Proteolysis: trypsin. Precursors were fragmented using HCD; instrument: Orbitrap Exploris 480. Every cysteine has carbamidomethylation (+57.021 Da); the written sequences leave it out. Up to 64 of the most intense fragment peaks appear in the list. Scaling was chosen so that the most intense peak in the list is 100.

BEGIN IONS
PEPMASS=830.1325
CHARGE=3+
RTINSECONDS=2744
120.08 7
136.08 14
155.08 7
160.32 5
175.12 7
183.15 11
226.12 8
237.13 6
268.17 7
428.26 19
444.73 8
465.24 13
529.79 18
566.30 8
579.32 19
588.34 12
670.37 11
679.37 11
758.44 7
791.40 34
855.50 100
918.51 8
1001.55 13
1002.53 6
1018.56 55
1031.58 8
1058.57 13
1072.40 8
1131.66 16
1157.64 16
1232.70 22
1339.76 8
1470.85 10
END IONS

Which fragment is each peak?
175.12 -> y1+ | 588.34 -> y6+ | 855.50 -> y9+ | 428.26 -> y9++ | 1018.56 -> y10+ | 1131.66 -> y11+ | 1232.70 -> y12+ | 237.13 -> b2+ | 465.24 -> b4+ | 566.30 -> b5+ | 791.40 -> b7+ | 444.73 -> b8++ | 1001.55 -> b9+ | 1058.57 -> b10+ | 529.79 -> b10++ | 1157.64 -> b11+ | 579.32 -> b11++ | 679.37 -> b13++ | 1470.85 -> b14+ | 1339.76 -> b13-H2O+ | 670.37 -> b13-H2O++ | 155.08 -> int. PG | 226.12 -> int. PQ | 268.17 -> int. PIG | 136.08 -> immonium Y

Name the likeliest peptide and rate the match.
VHDITPQPIGVVTIYPGISGAVVR (prob. 99%)

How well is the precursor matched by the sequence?
The error is -3.7 ppm, given a calculated m/z of 830.1356.

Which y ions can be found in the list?
y1, y6, y9, y10, y11 and y12.

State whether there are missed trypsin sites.
None.